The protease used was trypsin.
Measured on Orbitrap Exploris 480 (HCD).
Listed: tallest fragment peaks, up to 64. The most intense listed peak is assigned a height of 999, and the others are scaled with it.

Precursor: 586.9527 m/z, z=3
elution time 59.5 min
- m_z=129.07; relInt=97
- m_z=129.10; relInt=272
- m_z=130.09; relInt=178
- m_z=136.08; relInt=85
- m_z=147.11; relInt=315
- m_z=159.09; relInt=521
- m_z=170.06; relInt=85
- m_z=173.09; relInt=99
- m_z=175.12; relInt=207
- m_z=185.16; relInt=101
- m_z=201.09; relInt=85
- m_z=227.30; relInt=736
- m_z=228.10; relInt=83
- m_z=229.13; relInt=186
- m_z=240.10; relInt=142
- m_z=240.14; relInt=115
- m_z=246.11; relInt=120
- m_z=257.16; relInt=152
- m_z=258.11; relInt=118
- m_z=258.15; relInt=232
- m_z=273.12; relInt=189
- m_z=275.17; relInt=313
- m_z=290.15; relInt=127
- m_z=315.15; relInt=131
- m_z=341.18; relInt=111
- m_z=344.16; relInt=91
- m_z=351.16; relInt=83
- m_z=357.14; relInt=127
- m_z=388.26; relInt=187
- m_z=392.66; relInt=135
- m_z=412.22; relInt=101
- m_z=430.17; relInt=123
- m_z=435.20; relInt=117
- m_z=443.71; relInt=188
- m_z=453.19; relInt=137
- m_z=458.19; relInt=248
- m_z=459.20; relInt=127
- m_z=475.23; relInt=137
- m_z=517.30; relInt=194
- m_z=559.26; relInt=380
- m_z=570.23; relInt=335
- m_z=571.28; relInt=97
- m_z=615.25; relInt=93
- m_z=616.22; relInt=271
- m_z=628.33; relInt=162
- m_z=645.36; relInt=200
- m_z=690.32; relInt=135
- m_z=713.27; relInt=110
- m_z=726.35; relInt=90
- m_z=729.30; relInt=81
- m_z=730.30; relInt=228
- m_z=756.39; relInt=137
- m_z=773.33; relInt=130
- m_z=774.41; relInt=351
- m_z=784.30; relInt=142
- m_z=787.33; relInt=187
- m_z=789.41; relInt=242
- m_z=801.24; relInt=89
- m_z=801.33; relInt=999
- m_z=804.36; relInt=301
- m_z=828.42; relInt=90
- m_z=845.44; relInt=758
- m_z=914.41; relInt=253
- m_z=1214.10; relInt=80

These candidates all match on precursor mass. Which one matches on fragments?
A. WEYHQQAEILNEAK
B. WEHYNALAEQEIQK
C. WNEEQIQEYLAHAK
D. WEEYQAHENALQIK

Answer: B
Ion types: b and y; matched: 1 for A, 11 for B, 2 for C and 2 for D.

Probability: 99%
Fragment annotation:
147.11 → y1 +K
275.17 → y2 +Q
388.26 → y3 +I
517.30 → y4 +E
645.36 → y5 +Q
774.41 → y6 +E
845.44 → y7 +A
453.19 → b3 +WEH
730.30 → b5 +YN
801.33 → b6 +A
914.41 → b7 +L
129.10 → y1-H2O
130.09 → y1-NH3
257.16 → y2-H2O
258.15 → y2-NH3
628.33 → y5-NH3
756.39 → y6-H2O
828.42 → y7-NH3
713.27 → b5-NH3
357.14 → b5-NH3^2
784.30 → b6-NH3
392.66 → b6-NH3^2
773.33 → a6
173.09 → AE-CO internal
201.09 → AE internal
240.10 → EQ-H2O internal
258.11 → EQ internal
430.17 → EHY internal
458.19 → AEQE internal
136.08 → Y immonium
159.09 → W immonium